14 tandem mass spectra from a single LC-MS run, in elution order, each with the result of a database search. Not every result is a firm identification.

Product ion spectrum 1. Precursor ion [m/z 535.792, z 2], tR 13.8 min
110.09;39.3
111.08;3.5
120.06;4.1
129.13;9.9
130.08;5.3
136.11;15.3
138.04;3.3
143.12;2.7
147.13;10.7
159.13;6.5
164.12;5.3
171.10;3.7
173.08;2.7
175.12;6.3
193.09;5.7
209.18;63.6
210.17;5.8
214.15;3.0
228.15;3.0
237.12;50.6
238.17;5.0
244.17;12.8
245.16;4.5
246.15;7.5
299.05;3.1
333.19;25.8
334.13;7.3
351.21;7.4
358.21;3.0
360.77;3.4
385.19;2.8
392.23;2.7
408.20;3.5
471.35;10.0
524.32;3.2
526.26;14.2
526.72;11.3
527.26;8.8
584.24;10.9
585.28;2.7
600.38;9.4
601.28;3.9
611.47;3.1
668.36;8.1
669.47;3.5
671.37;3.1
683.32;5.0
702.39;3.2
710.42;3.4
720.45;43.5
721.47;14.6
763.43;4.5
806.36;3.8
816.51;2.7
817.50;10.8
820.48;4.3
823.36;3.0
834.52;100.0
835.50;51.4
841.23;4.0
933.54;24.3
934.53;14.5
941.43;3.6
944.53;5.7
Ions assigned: y1 +R = 175.12, y6 = 720.45, y6++ = 360.77, y7 +N = 834.52, y8 +V = 933.54, b2 +HV = 237.12, b3 +N = 351.21, y2-H2O = 244.17, y3-NH3 = 392.23, y6-H2O = 702.39, y7-H2O = 816.51, y7-NH3 = 817.50, b3-H2O = 333.19, a2 = 209.18, precursor-H2O++ = 526.72, imm. F = 120.06, y6 isotope = 721.47, y7 isotope = 835.50, y8 isotope = 934.53
Interpretation: HVNPTIFSR - secure
Molecular formula: C48H75N15O13; From protein: 30S ribosomal protein S24e (Nmar_0535, A9A218); Order not shown by the fragments: P4-S8

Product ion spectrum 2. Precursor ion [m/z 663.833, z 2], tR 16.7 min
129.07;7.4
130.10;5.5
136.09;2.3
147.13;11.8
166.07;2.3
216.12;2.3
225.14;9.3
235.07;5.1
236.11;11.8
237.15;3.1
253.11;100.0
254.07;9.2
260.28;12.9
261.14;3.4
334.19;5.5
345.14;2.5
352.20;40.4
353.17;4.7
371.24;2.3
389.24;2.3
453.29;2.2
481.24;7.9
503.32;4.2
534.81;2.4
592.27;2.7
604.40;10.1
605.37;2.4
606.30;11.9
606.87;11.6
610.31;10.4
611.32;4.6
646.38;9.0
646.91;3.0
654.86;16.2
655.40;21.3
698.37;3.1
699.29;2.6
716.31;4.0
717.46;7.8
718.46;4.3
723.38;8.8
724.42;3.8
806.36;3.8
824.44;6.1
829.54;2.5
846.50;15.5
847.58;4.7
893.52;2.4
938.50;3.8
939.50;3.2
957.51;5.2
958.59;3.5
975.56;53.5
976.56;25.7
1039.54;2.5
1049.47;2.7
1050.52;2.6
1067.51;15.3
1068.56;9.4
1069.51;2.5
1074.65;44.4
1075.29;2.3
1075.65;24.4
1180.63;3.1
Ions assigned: y1 +K = 147.13, y2 +I = 260.28, y3 +E = 389.24, y4 +N = 503.32, y5 +T = 604.40, y6 +L = 717.46, y7 +E = 846.50, y8 +E = 975.56, y9 +V = 1074.65, y10++ +H = 606.30, b2 +DH = 253.11, b3 +V = 352.20, b4 +E = 481.24, b5 +E = 610.31, b6 +L = 723.38, b7 +T = 824.44, b8 +N = 938.50, b9 +E = 1067.51, b10 +I = 1180.63, y1-H2O = 129.07, y3-H2O = 371.24, y7-NH3 = 829.54, y8-H2O = 957.51, b2-H2O = 235.07, b2-NH3 = 236.11, b3-H2O = 334.19, b5-H2O = 592.27, b7-H2O = 806.36, b9-H2O = 1049.47, a2 = 225.14, a4 = 453.29, a9 = 1039.54, precursor-H2O++ = 654.86, b3 isotope = 353.17, y5 isotope = 605.37, b5 isotope = 611.32, y6 isotope = 718.46, b6 isotope = 724.42, y7 isotope = 847.58, y8 isotope = 976.56, b9 isotope = 1068.56
Interpretation: DHVEELTNEIK - secure
Molecular formula: C56H91N15O22; From protein: ATPase V (Nmar_0503, A9A1Y6); Order not shown by the fragments: none

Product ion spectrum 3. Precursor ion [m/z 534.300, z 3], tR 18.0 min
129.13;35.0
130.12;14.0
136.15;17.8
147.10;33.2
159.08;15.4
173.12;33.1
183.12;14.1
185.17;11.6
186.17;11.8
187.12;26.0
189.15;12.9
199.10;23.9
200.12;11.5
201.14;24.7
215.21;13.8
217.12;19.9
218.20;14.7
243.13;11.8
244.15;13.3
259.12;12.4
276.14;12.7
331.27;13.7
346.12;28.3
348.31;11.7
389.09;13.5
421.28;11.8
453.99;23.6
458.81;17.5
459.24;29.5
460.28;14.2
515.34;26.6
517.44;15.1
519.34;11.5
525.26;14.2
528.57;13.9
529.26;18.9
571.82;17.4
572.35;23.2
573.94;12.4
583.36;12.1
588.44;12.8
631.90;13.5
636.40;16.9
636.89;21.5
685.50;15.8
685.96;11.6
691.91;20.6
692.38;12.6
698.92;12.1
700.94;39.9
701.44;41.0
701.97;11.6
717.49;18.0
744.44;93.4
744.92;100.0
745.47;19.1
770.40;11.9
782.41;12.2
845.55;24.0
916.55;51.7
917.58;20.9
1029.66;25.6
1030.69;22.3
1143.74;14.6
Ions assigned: y1 +K = 147.10, y2 +A = 218.20, y3 +L = 331.27, y4 +E = 460.28, y6 +KE = 717.49, y7 +Q = 845.55, y8 +A = 916.55, y8++ = 458.81, y9 +I = 1029.66, y9++ = 515.34, y12++ +EEI = 700.94, y13++ +S = 744.44, b2 +LS = 201.14, b4 +EE = 459.24, b6 +II = 685.50, y1-H2O = 129.13, b2-H2O = 183.12, a2 = 173.12, precursor-H2O+++ = 528.57, y8 isotope = 917.58
Interpretation: LSEEIIAQKEELAK - secure
Molecular formula: C70H121N17O25; From protein: Chromosome segregation ATPase-like protein (Nmar_0754, A9A4G1); Order not shown by the fragments: K9-E10

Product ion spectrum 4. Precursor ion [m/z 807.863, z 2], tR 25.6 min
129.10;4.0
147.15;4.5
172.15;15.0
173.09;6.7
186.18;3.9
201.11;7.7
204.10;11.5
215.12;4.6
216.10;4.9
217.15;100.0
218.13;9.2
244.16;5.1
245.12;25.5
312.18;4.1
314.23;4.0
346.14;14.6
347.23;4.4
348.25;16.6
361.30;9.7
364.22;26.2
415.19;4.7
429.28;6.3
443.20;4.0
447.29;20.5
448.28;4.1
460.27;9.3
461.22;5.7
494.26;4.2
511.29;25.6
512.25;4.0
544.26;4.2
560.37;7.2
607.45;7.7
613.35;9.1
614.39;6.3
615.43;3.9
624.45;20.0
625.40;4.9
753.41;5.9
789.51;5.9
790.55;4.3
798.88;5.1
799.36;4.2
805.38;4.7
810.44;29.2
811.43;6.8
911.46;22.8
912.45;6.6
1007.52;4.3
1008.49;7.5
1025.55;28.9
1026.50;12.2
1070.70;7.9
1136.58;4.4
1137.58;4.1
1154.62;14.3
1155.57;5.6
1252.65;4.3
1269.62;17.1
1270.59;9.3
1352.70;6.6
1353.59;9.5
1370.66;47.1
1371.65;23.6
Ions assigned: y1 +K = 147.15, y2 +G = 204.10, y3 +C(cam) = 364.22, y4 +F = 511.29, y5 +L = 624.45, y6 +E = 753.41, y7 +G = 810.44, y8 +T = 911.46, y9 +N = 1025.55, y10 +E = 1154.62, y11 +D = 1269.62, y12 +T = 1370.66, b2 +MI = 245.12, b3 +T = 346.14, b4 +D = 461.22, b7 +ENT = 805.38, y1-H2O = 129.10, y2-H2O = 186.18, y4-NH3 = 494.26, y8-H2O++ = 447.29, y9-H2O = 1007.52, y9-NH3 = 1008.49, y10-H2O = 1136.58, y11-NH3 = 1252.65, y12-H2O = 1352.70, y12-NH3 = 1353.59, b4-H2O = 443.20, a2 = 217.15, precursor-H2O++ = 798.88, y4 isotope = 512.25, y5 isotope = 625.40, y7 isotope = 811.43, y8 isotope = 912.45, y9 isotope = 1026.50, y10 isotope = 1155.57, y11 isotope = 1270.59, y12 isotope = 1371.65
Interpretation: MITDENTGELFC(cam)GK - secure
Molecular formula: C67H107N17O25S2; From protein: Transcription initiation factor IIB (tfb, A9A3F1); Order not shown by the fragments: M1-I2

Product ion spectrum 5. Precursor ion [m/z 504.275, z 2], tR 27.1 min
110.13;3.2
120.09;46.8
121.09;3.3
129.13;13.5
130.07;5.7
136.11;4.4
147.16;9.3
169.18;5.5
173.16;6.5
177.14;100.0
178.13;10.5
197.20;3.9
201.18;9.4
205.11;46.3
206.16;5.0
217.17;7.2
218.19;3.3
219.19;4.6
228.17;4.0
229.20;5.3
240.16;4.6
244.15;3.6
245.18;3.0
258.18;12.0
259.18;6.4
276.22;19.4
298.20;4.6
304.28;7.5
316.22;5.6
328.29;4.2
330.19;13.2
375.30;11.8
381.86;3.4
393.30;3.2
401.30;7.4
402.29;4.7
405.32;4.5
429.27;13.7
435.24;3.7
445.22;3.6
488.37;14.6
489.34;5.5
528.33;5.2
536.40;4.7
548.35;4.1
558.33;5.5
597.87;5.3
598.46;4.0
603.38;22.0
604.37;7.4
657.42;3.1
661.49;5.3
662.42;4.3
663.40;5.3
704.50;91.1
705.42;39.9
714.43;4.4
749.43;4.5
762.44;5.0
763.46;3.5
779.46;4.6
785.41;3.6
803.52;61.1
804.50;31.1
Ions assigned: y1 +K = 147.16, y3 +VE = 375.30, y4 +L = 488.37, y5 +D = 603.38, y6 +T = 704.50, y7 +V = 803.52, b2 +GF = 205.11, b3 +V = 304.28, b4 +T = 405.32, y1-H2O = 129.13, y2-H2O = 258.18, y7-H2O = 785.41, b7-H2O = 714.43, a2 = 177.14, y2 or a3 = 276.22, imm. F = 120.09, y4 isotope = 489.34, y5 isotope = 604.37, y6 isotope = 705.42, y7 isotope = 804.50
Interpretation: GFVTDLVEK - secure
Molecular formula: C46H74N10O15; From protein: Oxidoreductase FAD/NAD(P)-binding domain protein (Nmar_1389, A9A3M3); Order not shown by the fragments: G1-F2, V7-E8

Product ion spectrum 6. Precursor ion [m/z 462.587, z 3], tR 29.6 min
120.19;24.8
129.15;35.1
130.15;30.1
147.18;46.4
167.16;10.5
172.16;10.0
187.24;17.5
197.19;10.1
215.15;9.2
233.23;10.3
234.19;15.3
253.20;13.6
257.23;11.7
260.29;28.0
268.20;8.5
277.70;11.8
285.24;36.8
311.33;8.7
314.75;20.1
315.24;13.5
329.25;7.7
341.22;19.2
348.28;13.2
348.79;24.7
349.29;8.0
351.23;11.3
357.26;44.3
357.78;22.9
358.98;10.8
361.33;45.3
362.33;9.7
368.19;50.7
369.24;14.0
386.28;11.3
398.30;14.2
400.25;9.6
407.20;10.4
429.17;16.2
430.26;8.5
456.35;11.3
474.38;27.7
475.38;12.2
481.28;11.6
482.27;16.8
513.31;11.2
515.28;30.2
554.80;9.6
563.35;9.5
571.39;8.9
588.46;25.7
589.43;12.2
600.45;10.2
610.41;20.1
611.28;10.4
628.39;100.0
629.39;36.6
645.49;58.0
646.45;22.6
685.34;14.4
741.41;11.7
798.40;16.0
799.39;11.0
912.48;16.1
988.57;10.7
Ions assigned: y1 +K = 147.18, y2 +I = 260.29, y3 +T = 361.33, y4 +L = 474.38, y5 +N = 588.46, y6 +G = 645.49, y9 +DDL = 988.57, y10++ +H = 563.35, b3 +LFH = 398.30, b4++ +D = 257.23, b5 +D = 628.39, b6 +L = 741.41, b7 +G = 798.40, b8 +N = 912.48, y1-H2O = 129.15, y4-H2O = 456.35, y5-NH3 = 571.39, a2 = 233.23, b4 or b9++ = 513.31, imm. F = 120.19, y3 isotope = 362.33, y5 isotope = 589.43, b5 isotope = 629.39, y6 isotope = 646.45
Interpretation: LFHDDLGNLTIK - secure
Molecular formula: C63H100N16O19; From protein: Uncharacterized protein (Nmar_1676, A9A2P5); Order not shown by the fragments: L1-F2

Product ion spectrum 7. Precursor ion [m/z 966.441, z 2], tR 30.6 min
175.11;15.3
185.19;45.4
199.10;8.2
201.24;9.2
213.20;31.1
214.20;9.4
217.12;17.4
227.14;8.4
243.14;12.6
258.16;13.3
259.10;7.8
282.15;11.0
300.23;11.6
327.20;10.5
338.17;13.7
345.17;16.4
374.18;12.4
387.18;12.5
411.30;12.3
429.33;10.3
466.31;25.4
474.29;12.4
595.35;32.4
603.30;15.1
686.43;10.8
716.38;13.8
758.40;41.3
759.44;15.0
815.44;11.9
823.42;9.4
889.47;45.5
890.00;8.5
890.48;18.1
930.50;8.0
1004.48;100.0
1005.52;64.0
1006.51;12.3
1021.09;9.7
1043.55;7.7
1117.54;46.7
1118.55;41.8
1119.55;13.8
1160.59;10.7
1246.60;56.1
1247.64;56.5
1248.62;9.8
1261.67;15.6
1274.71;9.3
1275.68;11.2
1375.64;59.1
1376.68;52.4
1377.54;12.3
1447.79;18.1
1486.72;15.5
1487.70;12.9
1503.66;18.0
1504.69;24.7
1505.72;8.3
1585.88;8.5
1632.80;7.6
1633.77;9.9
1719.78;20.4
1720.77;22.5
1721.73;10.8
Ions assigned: y1 +R = 175.11, y2 +Y = 338.17, y3 +Q = 466.31, y4 +E = 595.35, y5 +Y = 758.40, y6 +M = 889.47, y7 +D = 1004.48, y8 +I = 1117.54, y9 +E = 1246.60, y10 +E = 1375.64, y11 +Q = 1503.66, y12 +E = 1632.80, y13 +S = 1719.78, b2 +VL = 213.20, b3 +S = 300.23, b4 +E = 429.33, b6 +QE = 686.43, b7 +E = 815.44, b9 +ID = 1043.55, y11-NH3 = 1486.72, b3-H2O = 282.15, b4-H2O = 411.30, a2 = 185.19, y5 isotope = 759.44, y7 isotope = 1005.52, y8 isotope = 1118.55, y10 isotope = 1376.68, y11-NH3 isotope = 1487.70, y13 isotope = 1720.77
Interpretation: VLSEQEEIDMYEQYR - secure
Molecular formula: C83H126N20O31S; From protein: Hemerythrin-like domain-containing protein (Nmar_1353, A9A2L0); Order not shown by the fragments: V1-L2

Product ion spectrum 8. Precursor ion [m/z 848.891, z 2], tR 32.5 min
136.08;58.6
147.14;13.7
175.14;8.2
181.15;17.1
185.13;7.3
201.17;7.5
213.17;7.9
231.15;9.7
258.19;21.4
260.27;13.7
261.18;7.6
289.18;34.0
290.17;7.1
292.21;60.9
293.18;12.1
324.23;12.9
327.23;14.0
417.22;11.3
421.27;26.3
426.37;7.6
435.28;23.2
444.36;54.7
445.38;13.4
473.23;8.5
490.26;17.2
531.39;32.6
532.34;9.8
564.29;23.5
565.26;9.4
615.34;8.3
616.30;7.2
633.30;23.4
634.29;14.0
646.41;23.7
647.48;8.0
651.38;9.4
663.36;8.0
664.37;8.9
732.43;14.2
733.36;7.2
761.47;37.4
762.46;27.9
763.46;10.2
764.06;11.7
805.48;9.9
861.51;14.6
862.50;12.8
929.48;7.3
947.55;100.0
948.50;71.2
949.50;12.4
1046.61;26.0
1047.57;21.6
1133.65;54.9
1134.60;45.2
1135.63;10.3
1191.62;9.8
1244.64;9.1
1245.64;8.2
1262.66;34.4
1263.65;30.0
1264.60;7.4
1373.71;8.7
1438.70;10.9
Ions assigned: y1 +K = 147.14, y2 +L = 260.27, y4 +PS = 444.36, y5 +S = 531.39, y6 +D = 646.41, y7 +D = 761.47, y8 +W = 947.55, y9 +V = 1046.61, y10 +S = 1133.65, y11 +E = 1262.66, b3 +(ac)-TYQ = 435.28, b4 +E = 564.29, b5 +S = 651.38, y4-H2O = 426.37, y8-H2O = 929.48, y11-H2O = 1244.64, y12-NH3 = 1373.71, b2-H2O = 289.18, b3-H2O = 417.22, b5-H2O = 633.30, b6-H2O = 732.43, imm. Y = 136.08, y4 isotope = 445.38, y5 isotope = 532.34, b4 isotope = 565.26, y6 isotope = 647.48, y8 isotope = 948.50, y9 isotope = 1047.57, y10 isotope = 1134.60, y11 isotope = 1263.65
Interpretation: (ac)-TYQESVWDDSPSLK - secure
Molecular formula: C75H109N17O28; From protein: Lysine 2,3-aminomutase related protein (Nmar_1772, A9A3W8); Order not shown by the fragments: T1-Q3, P11-S12

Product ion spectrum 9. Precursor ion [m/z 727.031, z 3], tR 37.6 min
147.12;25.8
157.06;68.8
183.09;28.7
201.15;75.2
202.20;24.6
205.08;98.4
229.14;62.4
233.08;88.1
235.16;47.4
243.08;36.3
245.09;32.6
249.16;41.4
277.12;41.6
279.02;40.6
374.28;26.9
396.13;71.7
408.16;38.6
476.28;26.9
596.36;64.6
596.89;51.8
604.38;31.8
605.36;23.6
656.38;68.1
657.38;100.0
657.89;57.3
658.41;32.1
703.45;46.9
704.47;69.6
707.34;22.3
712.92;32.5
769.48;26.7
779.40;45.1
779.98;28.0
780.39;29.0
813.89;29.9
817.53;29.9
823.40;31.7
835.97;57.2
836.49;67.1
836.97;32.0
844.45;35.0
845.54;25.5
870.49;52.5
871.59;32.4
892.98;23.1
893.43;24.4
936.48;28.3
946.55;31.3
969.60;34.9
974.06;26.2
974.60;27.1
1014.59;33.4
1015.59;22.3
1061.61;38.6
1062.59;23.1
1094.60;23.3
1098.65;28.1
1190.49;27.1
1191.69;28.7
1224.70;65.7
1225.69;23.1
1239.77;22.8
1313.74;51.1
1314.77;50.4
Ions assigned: y1 +K = 147.12, y3 +VQ = 374.28, y6 +FAD = 707.34, y7 +H = 844.45, y9 +GL = 1014.59, y12 +PTT = 1313.74, y12++ = 657.38, y14++ +DE = 779.40, y15++ +L = 835.97, y17++ +YI = 974.06, b2 +TM = 233.08, b3 +Y = 396.13, y10-NH3 = 1098.65, a2 = 205.08, y9 isotope = 1015.59, y12 isotope = 1314.77
Interpretation: TMYILDEPTTGLHFADVQK - secure
Molecular formula: C98H151N23O31S; From protein: UvrABC system protein A (uvrA, A9A4M2); Order not shown by the fragments: T1-M2, D6-E7, P8-T10, G11-L12, F14-D16, V17-Q18

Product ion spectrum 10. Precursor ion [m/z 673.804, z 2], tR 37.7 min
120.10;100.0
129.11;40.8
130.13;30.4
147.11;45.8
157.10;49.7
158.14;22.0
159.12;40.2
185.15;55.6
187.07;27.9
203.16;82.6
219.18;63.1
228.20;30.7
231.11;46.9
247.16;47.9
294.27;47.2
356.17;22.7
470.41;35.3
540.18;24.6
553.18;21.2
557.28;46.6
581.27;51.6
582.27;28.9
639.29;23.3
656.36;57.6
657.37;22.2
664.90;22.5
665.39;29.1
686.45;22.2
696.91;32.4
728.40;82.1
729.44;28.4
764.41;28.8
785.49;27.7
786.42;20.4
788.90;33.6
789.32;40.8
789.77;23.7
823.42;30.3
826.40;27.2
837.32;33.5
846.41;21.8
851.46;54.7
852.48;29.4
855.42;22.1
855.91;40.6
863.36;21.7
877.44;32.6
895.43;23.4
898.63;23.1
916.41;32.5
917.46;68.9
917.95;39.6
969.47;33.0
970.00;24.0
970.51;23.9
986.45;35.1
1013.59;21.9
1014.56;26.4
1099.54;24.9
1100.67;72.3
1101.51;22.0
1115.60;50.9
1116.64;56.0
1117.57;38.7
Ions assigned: y1 +K = 147.11, y6 = 728.40, y8 +QI = 969.47, y1-H2O = 129.11, precursor-H2O++ = 664.90, imm. F = 120.10, y6 isotope = 729.44
Interpretation: EM(ox)TQIMDTFSK - uncertain / SNMTTM(ox)EEIFK - outside chance

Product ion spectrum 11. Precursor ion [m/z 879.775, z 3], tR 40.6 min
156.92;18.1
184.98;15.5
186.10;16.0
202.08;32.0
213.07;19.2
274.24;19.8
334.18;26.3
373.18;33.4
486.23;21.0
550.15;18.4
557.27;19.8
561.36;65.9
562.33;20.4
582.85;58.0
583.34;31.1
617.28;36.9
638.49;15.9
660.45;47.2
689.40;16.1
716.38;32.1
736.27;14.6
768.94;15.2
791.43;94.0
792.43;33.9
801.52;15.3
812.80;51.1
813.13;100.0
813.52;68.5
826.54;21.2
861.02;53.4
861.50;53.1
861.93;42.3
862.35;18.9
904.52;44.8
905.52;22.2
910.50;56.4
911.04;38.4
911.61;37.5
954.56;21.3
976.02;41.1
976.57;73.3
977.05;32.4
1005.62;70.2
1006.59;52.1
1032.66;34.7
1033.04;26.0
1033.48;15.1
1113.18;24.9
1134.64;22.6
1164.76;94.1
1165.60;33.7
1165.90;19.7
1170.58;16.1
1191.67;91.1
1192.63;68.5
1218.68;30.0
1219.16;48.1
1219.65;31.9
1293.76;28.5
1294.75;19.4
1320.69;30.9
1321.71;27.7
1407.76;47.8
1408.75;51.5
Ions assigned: y7 = 689.40, y8 +H = 826.54, y9 +Q = 954.56, y11 +PI = 1164.76, y11++ = 582.85, y12 +E = 1293.76, y16++ = 861.02, y17++ +V = 910.50, y18++ +M = 976.02, y19++ +I = 1032.66, y21++ +DC(cam) = 1170.58, y22++ +P = 1218.68, y22+++ = 813.13, b2 +SN = 202.08, y12-H2O++ = 638.49, b2-NH3 = 184.98, b5-NH3 = 557.27, y11 isotope = 1165.60, y12 isotope = 1294.75
Interpretation: SNPDC(cam)IMVGQELEPIQHSLSLAAK - probable
Molecular formula: C112H185N31O38S2; From protein: UDP-N-acetylglucosamine 2-epimerase domain-containing protein (Nmar_0147, A9A1S6); Order not shown by the fragments: S1-N2, D4-C5, G9-L12, P14-I15, S18-K24

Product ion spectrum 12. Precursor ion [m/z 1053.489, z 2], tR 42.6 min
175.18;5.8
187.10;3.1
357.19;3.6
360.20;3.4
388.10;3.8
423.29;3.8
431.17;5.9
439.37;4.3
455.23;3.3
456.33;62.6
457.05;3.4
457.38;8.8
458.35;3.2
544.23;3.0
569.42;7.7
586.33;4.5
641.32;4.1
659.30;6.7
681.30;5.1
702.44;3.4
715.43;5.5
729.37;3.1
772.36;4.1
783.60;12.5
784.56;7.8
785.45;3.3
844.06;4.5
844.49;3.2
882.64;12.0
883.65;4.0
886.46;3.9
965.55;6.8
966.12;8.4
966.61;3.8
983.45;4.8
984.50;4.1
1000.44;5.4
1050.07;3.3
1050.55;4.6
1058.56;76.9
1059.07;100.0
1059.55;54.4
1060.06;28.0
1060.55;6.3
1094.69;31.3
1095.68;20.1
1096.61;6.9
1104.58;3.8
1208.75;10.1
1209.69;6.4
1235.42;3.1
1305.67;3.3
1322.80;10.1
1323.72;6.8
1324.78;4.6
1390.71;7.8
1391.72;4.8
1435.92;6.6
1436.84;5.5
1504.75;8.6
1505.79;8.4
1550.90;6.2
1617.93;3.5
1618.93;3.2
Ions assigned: y3 +YLK = 423.29, y4 +Y = 586.33, y5 +E = 715.43, y8 +EFL = 1104.58, y11 +GND = 1390.71, y12 +N = 1504.75, y13 +L = 1617.93, b2 +AD = 187.10, b4 +NS = 388.10, y4-NH3 = 569.42, a4 = 360.20, y12 isotope = 1505.79, y13 isotope = 1618.93
Interpretation: ADNSTLNGNDEFLEYYLK - probable
Molecular formula: C93H136N22O34; From protein: Metal dependent phosphohydrolase (Nmar_1210, A9A5V1); Order not shown by the fragments: A1-D2, N3-S4, G8-D10, E11-L13, Y16-K18

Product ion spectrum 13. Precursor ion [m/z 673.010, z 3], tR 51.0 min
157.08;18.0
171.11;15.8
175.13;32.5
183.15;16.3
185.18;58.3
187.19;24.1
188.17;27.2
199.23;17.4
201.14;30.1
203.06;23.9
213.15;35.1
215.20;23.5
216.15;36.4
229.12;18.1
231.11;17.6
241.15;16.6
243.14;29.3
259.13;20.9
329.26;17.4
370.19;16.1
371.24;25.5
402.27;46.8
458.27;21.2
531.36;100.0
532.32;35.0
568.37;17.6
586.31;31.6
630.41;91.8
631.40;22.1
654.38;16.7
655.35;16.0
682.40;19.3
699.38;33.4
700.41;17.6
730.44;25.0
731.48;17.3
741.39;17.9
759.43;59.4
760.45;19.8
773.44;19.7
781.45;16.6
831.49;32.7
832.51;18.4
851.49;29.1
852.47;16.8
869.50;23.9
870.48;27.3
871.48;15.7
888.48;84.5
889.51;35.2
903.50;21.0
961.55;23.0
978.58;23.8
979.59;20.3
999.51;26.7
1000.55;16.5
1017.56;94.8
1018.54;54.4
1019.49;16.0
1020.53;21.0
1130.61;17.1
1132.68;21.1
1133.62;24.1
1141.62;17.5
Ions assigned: y1 +R = 175.13, y3 +NL = 402.27, y4 +E = 531.36, y5 +V = 630.41, y6 +E = 759.43, y7 +E = 888.48, y8 +E = 1017.56, y9 +I = 1130.61, b2 +NT = 216.15, b3 +L = 329.26, b4 +E = 458.27, b5 +Q = 586.31, b6 +I = 699.38, y6-H2O = 741.39, y8-H2O = 999.51, b5-H2O = 568.37, b6-NH3 = 682.40, b8-H2O = 869.50, a2 = 188.17, y7-H2O or b8-NH3 = 870.48, y4 isotope = 532.32, y5 isotope = 631.40, b6 isotope = 700.41, y6 isotope = 760.45, y7 isotope = 889.51, y8 isotope = 1018.54
Interpretation: NTLEQISTIEEEVENLR - secure
Molecular formula: C84H141N23O34; From protein: Phosphate transport regulator (Nmar_1038, A9A3K2); Order not shown by the fragments: N1-T2, S7-T8, N15-L16

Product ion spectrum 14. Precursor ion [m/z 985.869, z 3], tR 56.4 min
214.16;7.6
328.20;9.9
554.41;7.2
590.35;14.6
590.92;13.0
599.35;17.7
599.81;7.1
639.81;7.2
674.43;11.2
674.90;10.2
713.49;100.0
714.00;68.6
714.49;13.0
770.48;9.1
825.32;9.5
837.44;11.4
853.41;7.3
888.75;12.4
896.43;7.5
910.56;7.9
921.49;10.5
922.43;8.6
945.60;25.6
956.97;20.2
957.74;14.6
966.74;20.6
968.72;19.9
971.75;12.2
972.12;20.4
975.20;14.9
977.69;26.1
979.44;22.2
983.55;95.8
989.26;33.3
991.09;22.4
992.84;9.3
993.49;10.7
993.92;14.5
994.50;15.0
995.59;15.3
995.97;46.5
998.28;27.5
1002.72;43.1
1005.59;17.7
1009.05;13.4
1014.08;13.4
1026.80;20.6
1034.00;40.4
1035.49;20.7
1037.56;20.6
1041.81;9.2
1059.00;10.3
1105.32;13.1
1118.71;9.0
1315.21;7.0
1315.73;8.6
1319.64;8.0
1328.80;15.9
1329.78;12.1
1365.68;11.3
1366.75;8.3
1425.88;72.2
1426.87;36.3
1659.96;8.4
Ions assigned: y10 = 1005.59, y11 +I = 1118.71, y13 +PI = 1328.80, y14 +P = 1425.88, y14++ = 713.49, y16 +SF = 1659.96, y25++ = 1315.21, b3 +MPV = 328.20, b5 +II = 554.41, b8-NH3 = 837.44, b13-H2O = 1365.68, b17-H2O++ = 910.56, y13 isotope = 1329.78, b13-H2O isotope = 1366.75, y14 isotope = 1426.87
Interpretation: MPVIIDANQNTVSFPPIINAAVTTVTTK - probable
Molecular formula: C132H219N33O41S; From protein: phenylalanine--tRNA ligase (Nmar_1488, A9A4T0); Order not shown by the fragments: M1-V3, D6-V12, S13-F14, P16-I17, N19-K28

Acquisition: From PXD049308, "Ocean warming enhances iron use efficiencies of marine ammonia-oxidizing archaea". The sample was taken from Nitrosopumilus maritimus SCM1. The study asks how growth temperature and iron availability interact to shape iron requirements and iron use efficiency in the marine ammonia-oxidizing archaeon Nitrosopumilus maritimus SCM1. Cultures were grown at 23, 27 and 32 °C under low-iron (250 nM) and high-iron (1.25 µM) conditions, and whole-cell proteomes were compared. Conditions of this sample: strain: SCM1; material: whole cells; medium: trace metal clean medium with 1 mM ammonia. Enzyme: trypsin. The mass spectrometer was Orbitrap Fusion. Low-resolution MS/MS; allow 0.5 m/z on fragment masses.